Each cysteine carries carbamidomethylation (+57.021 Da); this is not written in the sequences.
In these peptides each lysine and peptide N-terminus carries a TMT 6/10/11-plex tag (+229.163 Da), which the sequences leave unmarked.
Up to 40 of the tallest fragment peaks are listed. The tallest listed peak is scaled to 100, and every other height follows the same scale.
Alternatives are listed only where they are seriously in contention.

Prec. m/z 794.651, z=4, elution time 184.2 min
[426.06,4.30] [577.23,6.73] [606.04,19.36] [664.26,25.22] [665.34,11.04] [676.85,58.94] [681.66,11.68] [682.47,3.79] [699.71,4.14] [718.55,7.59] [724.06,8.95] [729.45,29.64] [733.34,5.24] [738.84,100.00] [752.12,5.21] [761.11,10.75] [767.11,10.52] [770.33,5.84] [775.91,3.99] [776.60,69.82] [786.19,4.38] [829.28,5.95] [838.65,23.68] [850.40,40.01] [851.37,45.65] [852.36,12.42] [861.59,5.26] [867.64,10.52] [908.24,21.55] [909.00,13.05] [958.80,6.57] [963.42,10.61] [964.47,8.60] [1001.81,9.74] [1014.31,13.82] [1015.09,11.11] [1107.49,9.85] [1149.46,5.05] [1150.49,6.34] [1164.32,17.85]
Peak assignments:
ion	m/z
y4	577.23
y5	664.26
y6	850.40
y7	963.42
y8	1149.46
b11(2+)	752.12
b13(2+)	851.37
b14(2+)	908.24
b16(2+)	1014.31
b16(3+)	676.85
b17(2+)	1107.49
y5 13C	665.34
Candidates:
1) VLQAQECGHLHVVNPDWLWSCLER: strong
Elemental formula: C138[13C]4H216N39[15N]O39S2
Theoretical neutral mass: 3174.5694 Da
Matched intensity: 37%
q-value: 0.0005
From protein: RNA polymerase II subunit A C-terminal domain phosphatase (CTDP1, Q9Y5B0)
Taxon: Homo sapiens
Residues whose order the peaks leave open: V1-H11, P15-D16, C21-R24

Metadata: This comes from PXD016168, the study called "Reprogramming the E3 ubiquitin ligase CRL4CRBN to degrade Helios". The sample was sourced from Homo sapiens. Sample details: run type: fraction series; strain: Jurkat; material: cells; health: T-cell acute lymphoblastic leukemia cell line; time: 4 hours; tmt channels: vehicle (DMSO) x3, ALV1 1 µM, ALV2 1 µM; fraction: 2. Proteins were cut into peptides with trypsin. Setup: Orbitrap Fusion Lumos, CID. Fragment tolerance: 0.5 m/z.